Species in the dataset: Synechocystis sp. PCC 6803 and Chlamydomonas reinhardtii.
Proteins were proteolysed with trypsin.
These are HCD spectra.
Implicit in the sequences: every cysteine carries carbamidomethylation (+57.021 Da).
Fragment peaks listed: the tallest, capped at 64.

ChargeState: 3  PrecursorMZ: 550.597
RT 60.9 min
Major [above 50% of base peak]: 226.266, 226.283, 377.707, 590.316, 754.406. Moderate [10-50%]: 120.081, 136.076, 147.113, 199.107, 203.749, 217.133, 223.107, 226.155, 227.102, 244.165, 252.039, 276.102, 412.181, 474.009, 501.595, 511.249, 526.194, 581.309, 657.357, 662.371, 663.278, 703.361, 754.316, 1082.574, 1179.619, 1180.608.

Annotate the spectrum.
mz,ion
147.113,y1
244.165,y2
657.357,y6
754.406,y7
377.707,y7(2+)
276.102,b2
526.194,b4
754.316,b6
226.155,y2-18
412.181,internal-PGQE
511.249,internal-PGQEV
136.076,imm. Y

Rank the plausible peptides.
M[Oxidation]QSYLDAAPGQEVPK
Confidence in the match: firm, 99%
Not ruled out: nothing close

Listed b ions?
b2, b4 and b6.

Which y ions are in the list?
y1, y2, y6 and y7.

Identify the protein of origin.
Chlorophyll a-b binding protein, chloroplastic (CHLRE_10g454734v5, A0A2K3DBG0, Chlamydomonas reinhardtii), residues 160 to 174.

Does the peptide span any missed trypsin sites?
Zero missed sites.